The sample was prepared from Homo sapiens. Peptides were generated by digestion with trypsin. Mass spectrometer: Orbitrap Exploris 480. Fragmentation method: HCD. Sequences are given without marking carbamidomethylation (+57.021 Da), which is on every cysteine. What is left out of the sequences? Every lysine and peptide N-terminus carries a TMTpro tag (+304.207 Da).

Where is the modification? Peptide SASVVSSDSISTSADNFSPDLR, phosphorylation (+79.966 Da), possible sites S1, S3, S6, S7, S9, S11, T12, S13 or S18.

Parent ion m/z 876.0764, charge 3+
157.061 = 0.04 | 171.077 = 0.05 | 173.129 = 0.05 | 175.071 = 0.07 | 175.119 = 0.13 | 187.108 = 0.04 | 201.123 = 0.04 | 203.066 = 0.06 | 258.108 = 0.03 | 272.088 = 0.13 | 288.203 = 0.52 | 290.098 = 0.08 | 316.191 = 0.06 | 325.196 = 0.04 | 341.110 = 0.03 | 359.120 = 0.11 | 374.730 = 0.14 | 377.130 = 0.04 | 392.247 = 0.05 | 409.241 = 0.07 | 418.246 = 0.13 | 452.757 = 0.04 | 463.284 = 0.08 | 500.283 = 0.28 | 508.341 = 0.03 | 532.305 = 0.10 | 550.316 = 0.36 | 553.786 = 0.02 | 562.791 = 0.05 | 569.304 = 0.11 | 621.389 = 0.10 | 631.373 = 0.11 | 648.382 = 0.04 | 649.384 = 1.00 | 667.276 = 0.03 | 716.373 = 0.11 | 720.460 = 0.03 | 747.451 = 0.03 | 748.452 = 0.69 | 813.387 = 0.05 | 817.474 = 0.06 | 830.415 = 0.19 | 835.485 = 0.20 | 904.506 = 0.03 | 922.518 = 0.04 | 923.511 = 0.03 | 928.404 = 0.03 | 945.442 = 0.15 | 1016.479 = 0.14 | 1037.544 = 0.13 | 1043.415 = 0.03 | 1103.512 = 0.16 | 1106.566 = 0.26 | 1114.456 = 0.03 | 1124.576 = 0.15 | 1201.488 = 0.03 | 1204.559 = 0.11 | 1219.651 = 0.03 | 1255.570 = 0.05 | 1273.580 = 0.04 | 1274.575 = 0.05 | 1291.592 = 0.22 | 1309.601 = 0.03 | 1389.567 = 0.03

The site turns out to be S18: SASVVSSDSISTSADNFS(+79.97)PDLR. On the basis of y5 at 667.276, y8 at 1043.415 and y9 at 1114.456, the site that fits is S18, not S13. The observation of y5 at 667.276, y8 at 1043.415 and y9 at 1114.456 is consistent with S18 and inconsistent with T12. What is seen for y5 at 667.276, y8 at 1043.415 and y9 at 1114.456 fits S18 and does not fit S11.

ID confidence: 0.99
Assignments:
  175.119 y1
  288.203 y2
  500.283 y4
  667.276 y5
  1043.415 y8
  1114.456 y9
  1201.488 y10
  1389.567 y12
  392.247 b1
  463.284 b2
  550.316 b3
  649.384 b4
  748.452 b5
  835.485 b6
  922.518 b7
  1037.544 b8
  1124.576 b9
  569.304 y5-H3PO4
  716.373 y6-H3PO4
  830.415 y7-H3PO4
  945.442 y8-H3PO4
  1016.479 y9-H3PO4
  1103.512 y10-H3PO4
  1204.559 y11-H3PO4
  1291.592 y12-H3PO4
  532.305 b3-H2O
  631.373 b4-H2O
  817.474 b6-H2O
  904.506 b7-H2O
  1106.566 b9-H2O
  1219.651 b10-H2O
  621.389 a4
  720.460 a5
  157.061 SS-H2O internal
  173.129 SI-CO internal
  175.071 SS internal
  187.108 SV internal
  201.123 SI internal
  203.066 SD internal
  272.088 SSD-H2O internal
  290.098 SSD internal
  377.130 SSDS internal